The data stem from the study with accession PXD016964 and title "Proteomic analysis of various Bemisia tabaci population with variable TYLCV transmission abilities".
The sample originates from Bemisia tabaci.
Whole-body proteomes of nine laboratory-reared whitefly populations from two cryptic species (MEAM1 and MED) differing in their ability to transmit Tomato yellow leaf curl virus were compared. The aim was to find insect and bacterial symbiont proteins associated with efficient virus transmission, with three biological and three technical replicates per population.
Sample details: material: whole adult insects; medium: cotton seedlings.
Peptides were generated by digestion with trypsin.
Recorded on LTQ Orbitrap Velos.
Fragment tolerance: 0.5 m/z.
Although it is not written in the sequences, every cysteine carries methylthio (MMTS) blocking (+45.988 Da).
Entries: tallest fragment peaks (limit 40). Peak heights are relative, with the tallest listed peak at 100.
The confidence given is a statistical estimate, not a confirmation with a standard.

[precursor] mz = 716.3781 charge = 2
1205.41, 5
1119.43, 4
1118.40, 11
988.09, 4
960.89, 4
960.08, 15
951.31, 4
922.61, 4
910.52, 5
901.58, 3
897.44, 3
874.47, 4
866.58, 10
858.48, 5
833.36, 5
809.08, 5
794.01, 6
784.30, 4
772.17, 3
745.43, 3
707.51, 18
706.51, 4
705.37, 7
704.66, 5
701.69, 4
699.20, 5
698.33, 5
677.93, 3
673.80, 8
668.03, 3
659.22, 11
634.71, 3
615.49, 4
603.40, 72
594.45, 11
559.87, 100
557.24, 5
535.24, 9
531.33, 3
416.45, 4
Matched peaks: 535.24 y4, 705.37 y6, 833.36 y7, 1118.40 y10, 559.87 y10++, 1205.41 y11, 603.40 y11++, 784.30 b8, 897.44 b9, 594.45 y11-H2O++, 707.51 precursor-H2O++, 706.51 y6 M+1, 1119.43 y10 M+1
Peptide: LLSPGMQGITQMR
Confidence: 99%
Modifications: none; Formula: C60H106N18O18S2; Theoretical neutral mass: 1430.7374 Da; Mass error: +3.0 ppm; Matched intensity: 65%; Bond coverage: 6 of 12; Source protein: K Homology domain-containing protein (BEMITA_LOCUS1791, A0A9P0CAR6); Residues: 225-237; Organism: Bemisia tabaci; Observed mass: 1430.742 Da; Residues whose order the peaks leave open: P4-M6, T10-R13